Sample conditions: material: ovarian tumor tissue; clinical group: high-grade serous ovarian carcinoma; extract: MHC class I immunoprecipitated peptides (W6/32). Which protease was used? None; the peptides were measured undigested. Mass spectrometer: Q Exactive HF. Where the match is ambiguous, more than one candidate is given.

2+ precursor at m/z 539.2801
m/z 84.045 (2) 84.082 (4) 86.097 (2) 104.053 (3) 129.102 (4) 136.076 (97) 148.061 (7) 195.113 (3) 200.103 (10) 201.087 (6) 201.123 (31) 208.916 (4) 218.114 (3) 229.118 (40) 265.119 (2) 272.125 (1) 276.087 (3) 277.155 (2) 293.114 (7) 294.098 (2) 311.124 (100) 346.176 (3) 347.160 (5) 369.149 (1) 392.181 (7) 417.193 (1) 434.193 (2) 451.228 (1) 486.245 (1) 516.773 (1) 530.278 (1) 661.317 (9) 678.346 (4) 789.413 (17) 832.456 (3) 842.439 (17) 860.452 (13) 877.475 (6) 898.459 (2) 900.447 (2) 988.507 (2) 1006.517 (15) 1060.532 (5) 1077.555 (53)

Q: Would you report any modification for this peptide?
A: No reportable modification.

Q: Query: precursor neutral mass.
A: A neutral mass of 1076.546 Da follows from (m/z − 1.00728) × 2.

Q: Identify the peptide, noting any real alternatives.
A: {"MERIMKAQA": "firm, 99%"}

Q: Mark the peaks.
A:
1077.555: precursor
842.439: b7-H2O
789.413: b6
860.452: b7
200.103: y2-H2O
661.317: b5
201.087: y2-NH3
84.082: immonium K-NH3
218.114: y2
104.053: immonium M
832.456: a7
86.097: immonium L/I
988.507: b8
84.045: immonium E-H2O
417.193: b3
530.278: b4
486.245: b8-NH3++
272.125: y3-NH3

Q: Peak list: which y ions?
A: y2.

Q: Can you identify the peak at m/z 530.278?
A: Ion: b4. m/z: 530.278. Corresponds to the first 4 residues (MERI), charge 1+.